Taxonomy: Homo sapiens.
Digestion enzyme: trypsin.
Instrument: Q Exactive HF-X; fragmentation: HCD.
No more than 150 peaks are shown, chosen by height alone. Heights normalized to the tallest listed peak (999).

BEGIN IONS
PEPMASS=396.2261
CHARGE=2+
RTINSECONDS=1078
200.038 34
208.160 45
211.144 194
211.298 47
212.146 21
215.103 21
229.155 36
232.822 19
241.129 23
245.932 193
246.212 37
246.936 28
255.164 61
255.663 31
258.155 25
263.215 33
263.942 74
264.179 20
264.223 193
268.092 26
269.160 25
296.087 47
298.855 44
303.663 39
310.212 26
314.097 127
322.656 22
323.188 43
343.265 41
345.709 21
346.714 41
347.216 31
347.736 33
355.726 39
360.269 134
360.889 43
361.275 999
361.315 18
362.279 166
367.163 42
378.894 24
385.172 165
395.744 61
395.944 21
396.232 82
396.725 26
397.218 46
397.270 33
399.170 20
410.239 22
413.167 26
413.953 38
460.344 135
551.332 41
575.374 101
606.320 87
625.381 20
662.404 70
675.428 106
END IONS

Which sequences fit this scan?
ESDVPLK(+4) (near certain, 99%)

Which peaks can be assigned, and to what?
211.144 -> int PL; 212.146 -> int PL isotope; 215.103 -> int DV; 246.212 -> y2-H2O; 264.223 -> y2; 310.212 -> int VPL; 314.097 -> b3-H2O; 343.265 -> y3-H2O; 361.275 -> y3; 362.279 -> y3 isotope; 413.167 -> b4-H2O; 460.344 -> y4; 575.374 -> y5; 662.404 -> y6

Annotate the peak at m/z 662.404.
For m/z 662.404, the assignment is y6: the last 6 residues (SDVPLK), charge 1+.